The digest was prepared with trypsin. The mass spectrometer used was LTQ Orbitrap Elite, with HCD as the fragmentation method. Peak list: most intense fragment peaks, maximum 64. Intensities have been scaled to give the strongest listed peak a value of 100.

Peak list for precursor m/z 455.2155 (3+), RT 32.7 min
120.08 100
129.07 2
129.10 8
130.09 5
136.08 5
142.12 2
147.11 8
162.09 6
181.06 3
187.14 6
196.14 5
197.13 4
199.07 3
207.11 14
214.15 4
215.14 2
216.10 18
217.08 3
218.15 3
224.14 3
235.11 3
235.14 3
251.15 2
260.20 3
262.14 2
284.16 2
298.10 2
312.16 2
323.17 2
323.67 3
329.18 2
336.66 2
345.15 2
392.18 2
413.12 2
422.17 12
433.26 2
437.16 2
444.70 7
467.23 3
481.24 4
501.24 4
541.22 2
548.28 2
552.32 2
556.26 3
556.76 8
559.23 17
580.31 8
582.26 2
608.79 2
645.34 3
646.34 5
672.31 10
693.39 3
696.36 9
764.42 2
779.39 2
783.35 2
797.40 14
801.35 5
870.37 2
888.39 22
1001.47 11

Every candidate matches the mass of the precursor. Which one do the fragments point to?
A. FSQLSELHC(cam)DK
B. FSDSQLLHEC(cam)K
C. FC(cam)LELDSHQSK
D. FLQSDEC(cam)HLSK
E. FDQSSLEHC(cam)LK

Answer: A
Matches (b and y ions) = 13 for A, 4 for B, 2 for C, 4 for D and 3 for E.

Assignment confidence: 0.99
Fragment annotation:
120.08: imm. F
129.10: y1-H2O+
130.09: y1-NH3+
147.11: y1+
207.11: a2+
216.10: SQ internal
235.11: b2+
251.15: LH internal
262.14: y2+
298.10: HC(cam) internal
329.18: SQL internal
336.66: y5++
345.15: b3-H2O+
392.18: y6-H2O++
413.12: HC(cam)D internal
422.17: y3+
444.70: y7++
467.23: SELH internal
501.24: y8++
541.22: y4-H2O+
556.26: y9-H2O++
556.76: y9-NH3++
559.23: y4+
608.79: y10++
672.31: y5+
783.35: y6-H2O+
801.35: y6+
870.37: y7-H2O+
888.39: y7+
1001.47: y8+